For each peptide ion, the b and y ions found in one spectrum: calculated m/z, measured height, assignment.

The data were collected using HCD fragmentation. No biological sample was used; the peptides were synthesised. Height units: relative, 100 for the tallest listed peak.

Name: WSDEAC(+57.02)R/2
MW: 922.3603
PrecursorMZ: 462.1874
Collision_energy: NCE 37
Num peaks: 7
175.119 33 y1
274.119 2 b2
335.150 20 y2
406.187 51 y3
535.229 77 y4
650.256 54 y5
737.288 100 y6

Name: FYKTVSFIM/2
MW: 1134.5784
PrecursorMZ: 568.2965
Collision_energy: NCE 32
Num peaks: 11
150.058 100 y1
263.142 33 y2
311.139 7 b2
439.234 6 b3
540.282 8 b4
639.350 5 b5
726.382 22 b6
825.454 14 y7
873.451 63 b7
986.535 7 b8
988.517 3 y8

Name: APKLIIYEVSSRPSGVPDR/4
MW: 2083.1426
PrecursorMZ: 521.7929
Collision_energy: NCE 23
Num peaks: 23
175.119 4 y1
194.103 4 y3++
318.726 4 b6++
386.207 8 y11+++
387.199 8 y3
400.257 5 b7++
410.276 2 b4
442.241 2 y8++
464.779 15 b8++
483.576 15 y13+++
485.757 20 y9++
514.313 4 b9++
523.360 20 b5
529.273 100 y10++
557.829 2 b10++
578.807 90 y11++
636.444 36 b6
639.358 3 y17+++
643.328 61 y12++
724.860 26 y13++
727.373 5 y7
799.508 8 b7
928.550 15 b8